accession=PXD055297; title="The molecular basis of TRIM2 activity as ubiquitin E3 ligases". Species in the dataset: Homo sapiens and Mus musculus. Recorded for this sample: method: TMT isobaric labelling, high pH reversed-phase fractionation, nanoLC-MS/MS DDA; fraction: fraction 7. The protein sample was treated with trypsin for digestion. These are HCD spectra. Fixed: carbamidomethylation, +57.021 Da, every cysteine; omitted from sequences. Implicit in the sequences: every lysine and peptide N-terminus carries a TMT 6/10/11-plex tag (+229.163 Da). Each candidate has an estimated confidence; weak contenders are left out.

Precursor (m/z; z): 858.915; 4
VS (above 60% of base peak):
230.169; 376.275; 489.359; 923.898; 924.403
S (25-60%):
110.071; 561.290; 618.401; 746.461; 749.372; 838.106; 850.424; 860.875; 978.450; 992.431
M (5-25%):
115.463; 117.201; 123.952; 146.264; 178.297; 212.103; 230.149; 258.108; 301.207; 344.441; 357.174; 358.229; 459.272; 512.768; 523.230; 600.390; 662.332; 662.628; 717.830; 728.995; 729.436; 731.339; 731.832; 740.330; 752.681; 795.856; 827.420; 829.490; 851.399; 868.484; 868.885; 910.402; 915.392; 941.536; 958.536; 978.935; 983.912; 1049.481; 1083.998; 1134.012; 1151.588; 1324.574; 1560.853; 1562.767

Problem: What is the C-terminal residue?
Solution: Lysine, written K.

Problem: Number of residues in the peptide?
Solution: Its length is 26 residues.

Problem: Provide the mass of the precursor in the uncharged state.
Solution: 3431.631 Da, where the mass equals 4 times (m/z − 1.00728).

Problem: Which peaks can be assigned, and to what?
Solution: {"H immonium": 110.071, "whole tag": 230.169, "int. QE": 258.108, "b1": 301.207, "int. VQE": 357.174, "y1": 376.275, "y2": 489.359, "b3": 561.290, "y3-H2O": 600.390, "y3": 618.401, "b4": 662.332, "y4-NH3": 729.436, "b12++": 731.339, "y4": 746.461, "b5": 749.372, "b6": 850.424, "b15-NH3++": 915.392, "b15++": 923.898, "b15++ M+1": 924.403, "y6-CH4SO": 958.536, "b16-NH3++": 983.912, "b16++": 992.431, "b18-NH3++": 1083.998, "b11": 1324.574}

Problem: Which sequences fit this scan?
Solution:
1. AMETSTQSSGDHQEQHISVQEM[Oxidation]QELK (confidence 99%)

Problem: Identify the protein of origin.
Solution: Nucleoprotein TPR (Tpr, F6ZDS4, Mus musculus), residues 1529 to 1554.

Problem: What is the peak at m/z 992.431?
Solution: For m/z 992.431, the assignment is b16++: the first 16 residues (AMETSTQSSGDHQEQH), charge 2+.

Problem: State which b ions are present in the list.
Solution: b1, b3, b4, b5, b6, b11, b12, b15 and b16.